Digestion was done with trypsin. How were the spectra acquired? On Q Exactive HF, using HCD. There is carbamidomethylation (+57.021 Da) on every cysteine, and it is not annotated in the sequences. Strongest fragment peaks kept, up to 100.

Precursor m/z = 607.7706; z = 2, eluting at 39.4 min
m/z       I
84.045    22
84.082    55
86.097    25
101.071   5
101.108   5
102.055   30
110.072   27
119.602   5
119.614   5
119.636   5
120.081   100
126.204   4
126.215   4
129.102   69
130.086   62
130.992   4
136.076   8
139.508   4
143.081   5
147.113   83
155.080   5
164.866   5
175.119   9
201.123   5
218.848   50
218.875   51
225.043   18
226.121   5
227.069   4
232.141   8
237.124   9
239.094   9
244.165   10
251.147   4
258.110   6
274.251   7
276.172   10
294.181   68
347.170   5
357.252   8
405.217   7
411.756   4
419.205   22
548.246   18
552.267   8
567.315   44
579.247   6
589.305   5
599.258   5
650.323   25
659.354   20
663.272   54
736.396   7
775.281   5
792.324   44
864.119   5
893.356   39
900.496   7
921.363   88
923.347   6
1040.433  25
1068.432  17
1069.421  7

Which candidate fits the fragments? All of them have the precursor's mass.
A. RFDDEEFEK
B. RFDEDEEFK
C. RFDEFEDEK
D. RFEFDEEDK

B; RFDEDEEFK.

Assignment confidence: 99%
Marked peaks:
147.113 y1
294.181 y2
552.267 y4
419.205 b3
548.246 b4
663.272 b5
792.324 b6
921.363 b7
1068.432 b8
129.102 y1-H2O
130.086 y1-NH3
276.172 y2-H2O
405.217 y3-H2O
893.356 y7-H2O
1040.433 y8-H2O
775.281 b6-NH3
599.258 precursor-NH3²⁺
84.045 E-H2O immonium
84.082 K-NH3 immonium
101.108 K immonium
102.055 E immonium
120.081 F immonium